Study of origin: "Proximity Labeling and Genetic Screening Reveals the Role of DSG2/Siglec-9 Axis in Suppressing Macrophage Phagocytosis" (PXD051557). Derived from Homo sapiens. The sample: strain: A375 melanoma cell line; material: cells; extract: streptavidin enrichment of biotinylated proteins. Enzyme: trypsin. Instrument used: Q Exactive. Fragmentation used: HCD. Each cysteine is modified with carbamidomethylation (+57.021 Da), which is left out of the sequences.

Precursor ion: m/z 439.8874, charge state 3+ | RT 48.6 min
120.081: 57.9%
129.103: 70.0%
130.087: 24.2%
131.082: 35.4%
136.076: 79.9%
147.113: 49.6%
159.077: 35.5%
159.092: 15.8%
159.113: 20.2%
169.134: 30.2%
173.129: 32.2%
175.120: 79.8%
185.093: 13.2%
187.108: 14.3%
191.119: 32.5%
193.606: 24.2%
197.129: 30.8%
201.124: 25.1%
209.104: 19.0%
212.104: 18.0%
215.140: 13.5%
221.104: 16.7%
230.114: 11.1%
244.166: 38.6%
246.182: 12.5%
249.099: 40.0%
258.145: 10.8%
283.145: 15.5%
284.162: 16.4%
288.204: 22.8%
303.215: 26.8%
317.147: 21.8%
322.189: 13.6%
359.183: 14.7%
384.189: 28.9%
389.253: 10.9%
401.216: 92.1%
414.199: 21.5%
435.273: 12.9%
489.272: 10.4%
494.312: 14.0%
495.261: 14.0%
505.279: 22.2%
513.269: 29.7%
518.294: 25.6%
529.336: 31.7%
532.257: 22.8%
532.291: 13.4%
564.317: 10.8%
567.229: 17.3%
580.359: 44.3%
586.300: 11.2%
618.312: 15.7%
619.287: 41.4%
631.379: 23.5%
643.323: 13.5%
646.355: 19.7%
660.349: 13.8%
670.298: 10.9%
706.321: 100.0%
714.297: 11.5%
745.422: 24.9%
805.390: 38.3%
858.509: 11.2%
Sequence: SAASPVVSSMPER, 99%
Modifications: none | Calculated mass: 1316.6395 Da | Share of listed intensity explained: 35% | Backbone bonds with an ion: 10 of 12 | Protein's organism: Homo sapiens | Residues whose order the peaks leave open: S1-A2, P11-E12
Interpreted peaks:
120.081: 57.9% (n/a)
129.103: 70.0% (n/a)
130.087: 24.2% (n/a)
131.082: 35.4% (a2)
136.076: 79.9% (n/a)
147.113: 49.6% (n/a)
159.077: 35.5% (b2)
159.092: 15.8% (n/a)
159.113: 20.2% (n/a)
169.134: 30.2% (n/a)
173.129: 32.2% (n/a)
175.120: 79.8% (y1)
185.093: 13.2% (n/a)
187.108: 14.3% (n/a)
191.119: 32.5% (n/a)
193.606: 24.2% (n/a)
197.129: 30.8% (n/a)
201.124: 25.1% (n/a)
209.104: 19.0% (n/a)
212.104: 18.0% (b3-H2O)
215.140: 13.5% (n/a)
221.104: 16.7% (n/a)
230.114: 11.1% (b3)
244.166: 38.6% (n/a)
246.182: 12.5% (n/a)
249.099: 40.0% (n/a)
258.145: 10.8% (n/a)
283.145: 15.5% (n/a)
284.162: 16.4% (int. SPV)
288.204: 22.8% (n/a)
303.215: 26.8% (n/a)
317.147: 21.8% (b4)
322.189: 13.6% (n/a)
359.183: 14.7% (n/a)
384.189: 28.9% (y3-NH3)
389.253: 10.9% (n/a)
401.216: 92.1% (y3)
414.199: 21.5% (b5)
435.273: 12.9% (n/a)
489.272: 10.4% (n/a)
494.312: 14.0% (n/a)
495.261: 14.0% (b6-H2O)
505.279: 22.2% (n/a)
513.269: 29.7% (b6)
518.294: 25.6% (n/a)
529.336: 31.7% (n/a)
532.257: 22.8% (y4)
532.291: 13.4% (n/a)
564.317: 10.8% (n/a)
567.229: 17.3% (n/a)
580.359: 44.3% (n/a)
586.300: 11.2% (n/a)
618.312: 15.7% (n/a)
619.287: 41.4% (y5)
631.379: 23.5% (n/a)
643.323: 13.5% (n/a)
646.355: 19.7% (n/a)
660.349: 13.8% (n/a)
670.298: 10.9% (n/a)
706.321: 100.0% (y6)
714.297: 11.5% (n/a)
745.422: 24.9% (n/a)
805.390: 38.3% (y7)
858.509: 11.2% (n/a)